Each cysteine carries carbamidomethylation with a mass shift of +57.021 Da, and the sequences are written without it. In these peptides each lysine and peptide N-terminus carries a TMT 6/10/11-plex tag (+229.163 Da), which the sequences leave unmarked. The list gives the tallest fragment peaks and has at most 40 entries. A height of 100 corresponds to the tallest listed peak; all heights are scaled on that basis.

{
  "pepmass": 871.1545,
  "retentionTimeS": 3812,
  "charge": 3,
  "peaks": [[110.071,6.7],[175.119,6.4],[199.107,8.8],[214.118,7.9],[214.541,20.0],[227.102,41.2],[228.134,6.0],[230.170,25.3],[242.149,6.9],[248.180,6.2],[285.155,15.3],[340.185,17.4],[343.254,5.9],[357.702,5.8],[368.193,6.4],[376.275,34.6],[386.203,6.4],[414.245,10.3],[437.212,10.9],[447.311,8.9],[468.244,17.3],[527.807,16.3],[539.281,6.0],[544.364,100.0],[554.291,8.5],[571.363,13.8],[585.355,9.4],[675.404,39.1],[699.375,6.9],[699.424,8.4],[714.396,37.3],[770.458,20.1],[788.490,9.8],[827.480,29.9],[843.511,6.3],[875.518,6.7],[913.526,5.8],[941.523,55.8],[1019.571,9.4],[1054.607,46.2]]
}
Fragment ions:
- y1 +K, 376.275
- y2 +A, 447.311
- y3 +P, 544.364
- y4 +M, 675.404
- y5 +I, 788.490
- y6 +S, 875.518
- y8 +GS, 1019.571
- b4, 585.355
- b5 +E, 714.396
- b6 +I, 827.480
- b7 +N, 941.523
- b8 +L, 1054.607
- a7, 913.526
- int(PE-CO), 199.107
- int(PE), 227.102
- int(LN), 228.134
- int(LQ), 242.149
- int(GLN), 285.155
- int(LPE), 340.185
- int(PELQ), 468.244
- int(PELQA), 539.281
- whole tag, 230.170
Best candidate: AGLNEINLPELQAGSSIMPAK
Conf.: 0.99
Monoisotopic mass: 2610.4457 Da | Intensity explained: 76%

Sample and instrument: The proteins had been digested by trypsin.